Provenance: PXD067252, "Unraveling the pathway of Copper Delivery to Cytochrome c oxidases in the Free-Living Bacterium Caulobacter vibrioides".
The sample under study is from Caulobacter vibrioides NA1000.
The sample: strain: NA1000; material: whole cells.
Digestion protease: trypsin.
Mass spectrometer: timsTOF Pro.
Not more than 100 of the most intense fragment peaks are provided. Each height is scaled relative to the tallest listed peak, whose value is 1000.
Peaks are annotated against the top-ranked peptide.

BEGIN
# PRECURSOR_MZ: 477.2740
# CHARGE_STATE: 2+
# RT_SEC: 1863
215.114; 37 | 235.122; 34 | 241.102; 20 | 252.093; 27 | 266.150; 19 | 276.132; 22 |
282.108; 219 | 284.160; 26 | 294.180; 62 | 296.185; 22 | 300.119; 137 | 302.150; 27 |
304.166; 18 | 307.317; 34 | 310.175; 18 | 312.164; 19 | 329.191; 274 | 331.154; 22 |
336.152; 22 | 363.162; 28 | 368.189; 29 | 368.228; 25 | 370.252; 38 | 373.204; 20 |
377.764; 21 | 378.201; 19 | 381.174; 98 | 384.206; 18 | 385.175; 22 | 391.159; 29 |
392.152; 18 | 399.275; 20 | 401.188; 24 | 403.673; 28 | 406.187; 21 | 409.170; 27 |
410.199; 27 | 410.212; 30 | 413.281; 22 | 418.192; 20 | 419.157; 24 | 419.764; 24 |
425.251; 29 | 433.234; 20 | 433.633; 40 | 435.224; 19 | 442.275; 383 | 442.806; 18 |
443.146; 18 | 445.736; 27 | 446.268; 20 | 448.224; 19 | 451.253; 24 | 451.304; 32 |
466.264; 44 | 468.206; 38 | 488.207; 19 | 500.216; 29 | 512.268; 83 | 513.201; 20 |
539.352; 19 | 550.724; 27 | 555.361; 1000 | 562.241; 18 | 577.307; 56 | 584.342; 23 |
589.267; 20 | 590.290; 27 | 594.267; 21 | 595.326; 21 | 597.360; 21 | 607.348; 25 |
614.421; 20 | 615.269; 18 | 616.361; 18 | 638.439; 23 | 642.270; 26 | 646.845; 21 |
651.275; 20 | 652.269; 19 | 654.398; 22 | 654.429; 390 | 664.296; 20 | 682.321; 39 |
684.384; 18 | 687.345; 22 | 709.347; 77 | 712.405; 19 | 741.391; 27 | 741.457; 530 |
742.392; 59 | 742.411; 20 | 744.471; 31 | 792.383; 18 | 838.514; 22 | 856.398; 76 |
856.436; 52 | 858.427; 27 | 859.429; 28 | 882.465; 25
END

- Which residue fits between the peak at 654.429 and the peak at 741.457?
  That is a gap of 87.028, so it matches serine (S) (residue mass 87.032).

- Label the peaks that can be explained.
  329.191  y3+ +GPR
442.275  y4+ +L
555.361  y5+ +I
654.429  y6+ +V
741.457  y7+ +S
838.514  y8+ +P
419.764  y8++
300.119  b3+ +DPS
512.268  b5+ +VI
312.164  y3-NH3+
425.251  y4-NH3+
282.108  b3-H2O+
381.174  b4-H2O+
607.348  b6-H2O+
266.150  internal PSV-H2O
284.160  internal PSV

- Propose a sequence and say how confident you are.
  DPSVILGPR
Match confidence: confident

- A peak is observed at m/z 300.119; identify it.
  m/z 300.119 = b3+; the first 3 residues (DPS), charge 1+.

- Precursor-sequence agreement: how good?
  m/z (calc) = 477.2744; error = -0.8 ppm.

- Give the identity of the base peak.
  The ion y5+ accounts for m/z 555.361: the last 5 residues (ILGPR), charge 1+.